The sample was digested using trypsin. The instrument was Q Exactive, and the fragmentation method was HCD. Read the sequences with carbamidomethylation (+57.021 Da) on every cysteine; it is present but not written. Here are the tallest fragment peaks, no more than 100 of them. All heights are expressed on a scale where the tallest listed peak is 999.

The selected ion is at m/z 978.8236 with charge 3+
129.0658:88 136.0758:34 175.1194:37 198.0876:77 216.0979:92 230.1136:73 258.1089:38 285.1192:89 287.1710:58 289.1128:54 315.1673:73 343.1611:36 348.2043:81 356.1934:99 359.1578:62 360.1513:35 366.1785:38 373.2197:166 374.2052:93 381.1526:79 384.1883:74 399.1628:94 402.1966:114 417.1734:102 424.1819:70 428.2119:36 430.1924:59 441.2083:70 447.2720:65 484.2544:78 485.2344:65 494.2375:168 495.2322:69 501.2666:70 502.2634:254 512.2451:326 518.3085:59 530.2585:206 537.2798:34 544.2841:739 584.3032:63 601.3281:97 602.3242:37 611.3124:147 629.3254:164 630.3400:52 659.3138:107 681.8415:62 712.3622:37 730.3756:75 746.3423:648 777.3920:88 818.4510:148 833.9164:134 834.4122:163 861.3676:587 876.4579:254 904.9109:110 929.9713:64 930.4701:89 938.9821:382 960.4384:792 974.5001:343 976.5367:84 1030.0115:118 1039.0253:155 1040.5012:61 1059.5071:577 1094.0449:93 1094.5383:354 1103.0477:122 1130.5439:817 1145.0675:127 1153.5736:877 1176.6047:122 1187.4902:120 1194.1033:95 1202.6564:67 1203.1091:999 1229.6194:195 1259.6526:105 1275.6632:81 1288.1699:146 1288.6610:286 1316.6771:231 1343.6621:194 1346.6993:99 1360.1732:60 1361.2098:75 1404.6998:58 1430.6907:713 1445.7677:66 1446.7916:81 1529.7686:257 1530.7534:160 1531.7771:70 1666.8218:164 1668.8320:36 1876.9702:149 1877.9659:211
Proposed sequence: GASSGGIVTQEAPIHVSNVAVVDSDGNPTR
Conf.: near certain
PTMs: none
Chemical formula: C122H200N38O46
Matched intensity: 81%
Bonds covered: 25 of 29
Precursor neutral mass: 2933.449 Da
Residues whose order the peaks leave open: G1-A2, P13-I14, G26-N27, P28-T29
Matched peaks: 175.1194 -> y(1); 373.2197 -> y(3); 544.2841 -> y(5); 659.3138 -> y(6); 746.3423 -> y(7); 861.3676 -> y(8); 960.4384 -> y(9); 1059.5071 -> y(10); 1130.5439 -> y(11); 1229.6194 -> y(12); 1343.6621 -> y(13); 1430.6907 -> y(14); 1529.7686 -> y(15); 1666.8218 -> y(16); 833.9164 -> y(16) 2+; 1876.9702 -> y(18); 938.9821 -> y(18) 2+; 974.5001 -> y(19) 2+; 1039.0253 -> y(20) 2+; 1103.0477 -> y(21) 2+; 1153.5736 -> y(22) 2+; 1203.1091 -> y(23) 2+; 1259.6526 -> y(24) 2+; 1288.1699 -> y(25) 2+; 1316.6771 -> y(26) 2+; 1360.1732 -> y(27) 2+; 129.0658 -> b(2); 216.0979 -> b(3); 360.1513 -> b(5); 417.1734 -> b(6); 530.2585 -> b(7); 629.3254 -> b(8); 730.3756 -> b(9); 356.1934 -> y(3)-NH3; 930.4701 -> y(18)-NH3 2+; 1030.0115 -> y(20)-H2O 2+; 1094.0449 -> y(21)-H2O 2+; 1094.5383 -> y(21)-NH3 2+; 1145.0675 -> y(22)-NH3 2+; 1194.1033 -> y(23)-H2O 2+; 198.0876 -> b(3)-H2O; 285.1192 -> b(4)-H2O; 399.1628 -> b(6)-H2O; 512.2451 -> b(7)-H2O; 611.3124 -> b(8)-H2O; 712.3622 -> b(9)-H2O; 1040.5012 -> b(12)-H2O; 929.9713 -> b(20)-NH3 2+; 502.2634 -> a(7); 601.3281 -> a(8); 230.1136 -> int. TQ; 258.1089 -> int. QE; 289.1128 -> int. SSGG; 315.1673 -> int. SGGI; 348.2043 -> int. PIH; 359.1578 -> int. TQE; 430.1924 -> int. TQEA; 447.2720 -> int. PIHV; 834.4122 -> y(16) 2+ M+1; 1288.6610 -> y(25) 2+ M+1; 1877.9659 -> y(18) M+1